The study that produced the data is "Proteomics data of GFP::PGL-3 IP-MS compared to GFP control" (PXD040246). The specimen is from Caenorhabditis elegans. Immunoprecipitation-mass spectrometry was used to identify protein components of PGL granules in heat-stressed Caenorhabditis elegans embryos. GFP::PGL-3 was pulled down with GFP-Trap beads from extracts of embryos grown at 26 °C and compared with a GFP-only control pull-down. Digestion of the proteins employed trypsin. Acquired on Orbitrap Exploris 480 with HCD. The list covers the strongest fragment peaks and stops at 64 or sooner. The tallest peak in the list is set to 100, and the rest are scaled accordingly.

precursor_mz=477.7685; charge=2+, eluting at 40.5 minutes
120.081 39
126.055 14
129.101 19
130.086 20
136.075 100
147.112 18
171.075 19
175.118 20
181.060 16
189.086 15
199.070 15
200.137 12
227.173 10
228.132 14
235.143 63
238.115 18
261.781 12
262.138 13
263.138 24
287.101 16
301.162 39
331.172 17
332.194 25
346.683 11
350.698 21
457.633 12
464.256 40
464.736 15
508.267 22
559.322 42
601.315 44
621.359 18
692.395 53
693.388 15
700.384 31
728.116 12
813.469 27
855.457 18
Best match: VYALFVDK, 99%
Calculated mass: 953.5222 Da; Precursor mass error: +0.2 ppm; Bonds covered: 6 of 7; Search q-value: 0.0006; Taxon: Caenorhabditis elegans; Residues whose order the peaks leave open: F5-V6
Annotated peaks:
y1 +K	147.11
y2 +D	262.14
y4 +FV	508.27
y5 +L	621.36
y6 +A	692.40
y7 +Y	855.46
b2 +VY	263.14
b6	693.39
y1-H2O	129.10
y1-NH3	130.09
a2	235.14
ALF internal	332.19
immonium F	120.08
immonium Y	136.08